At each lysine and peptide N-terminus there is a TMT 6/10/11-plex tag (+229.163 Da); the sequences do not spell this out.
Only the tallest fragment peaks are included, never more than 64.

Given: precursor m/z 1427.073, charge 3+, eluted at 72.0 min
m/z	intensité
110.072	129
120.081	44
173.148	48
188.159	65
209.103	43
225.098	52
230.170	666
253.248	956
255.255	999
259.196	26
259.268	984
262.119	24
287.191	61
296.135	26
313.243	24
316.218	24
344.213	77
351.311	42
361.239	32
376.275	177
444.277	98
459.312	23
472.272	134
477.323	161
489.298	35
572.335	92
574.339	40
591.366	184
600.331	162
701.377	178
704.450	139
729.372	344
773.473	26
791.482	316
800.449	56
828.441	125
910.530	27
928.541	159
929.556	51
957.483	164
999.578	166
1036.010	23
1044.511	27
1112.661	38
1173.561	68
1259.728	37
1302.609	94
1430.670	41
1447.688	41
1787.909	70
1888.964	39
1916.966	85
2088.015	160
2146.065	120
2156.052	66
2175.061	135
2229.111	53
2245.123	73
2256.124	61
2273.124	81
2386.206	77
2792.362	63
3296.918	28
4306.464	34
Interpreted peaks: [(376.28, "y1 +K"), (477.32, "y2 +T"), (591.37, "y3 +N"), (704.45, "y4 +L"), (791.48, "y5 +S"), (928.54, "y6 +H"), (999.58, "y7 +A"), (1112.66, "y8 +L"), (1259.73, "y9 +F"), (287.19, "b1 +G"), (344.21, "b2 +G"), (472.27, "b3 +Q"), (600.33, "b4 +Q"), (729.37, "b5 +E"), (828.44, "b6 +V"), (957.48, "b7 +E"), (1044.51, "b8 +S"), (1173.56, "b9 +E"), (1302.61, "b10 +E"), (1430.67, "b11 +Q"), (1787.91, "b12 +K"), (1916.97, "b13 +E"), (2088.02, "b15 +GN"), (2175.06, "b16 +S"), (2792.36, "b22"), (459.31, "y2-H2O"), (574.34, "y3-NH3"), (773.47, "y5-H2O"), (910.53, "y6-H2O"), (1036.01, "b15-NH3++"), (2256.12, "b17-H2O"), (259.20, "a1"), (316.22, "a2"), (444.28, "a3"), (572.34, "a4"), (701.38, "a5"), (800.45, "a6"), (1888.96, "a13"), (209.10, "int AH"), (225.10, "int HS"), (262.12, "int FN"), (296.14, "int AHS"), (110.07, "imm H"), (120.08, "imm F"), (230.17, "tag ion")]
Shortlist:
1. GGQQEVESEEQKEGNSVLSGFNVEFLAHSLNTK (0.99)
Mods: only the fixed ones
Chemical formula: C177[13C]12H299N46[15N]3O63
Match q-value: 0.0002
Source protein: Cupin type-1 domain-containing protein (KIW84_061704, A0A9D4W4Y0)
Measured neutral mass: 4278.197 Da

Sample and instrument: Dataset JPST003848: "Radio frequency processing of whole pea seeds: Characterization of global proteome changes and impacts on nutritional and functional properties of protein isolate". Organism of origin: Lathyrus oleraceus subsp. oleraceus. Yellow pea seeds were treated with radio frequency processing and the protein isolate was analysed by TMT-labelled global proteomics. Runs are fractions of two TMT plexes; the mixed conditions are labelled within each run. Recorded for this sample: material: seed protein isolate. Proteolysis: trypsin. Source instrument: Q Exactive.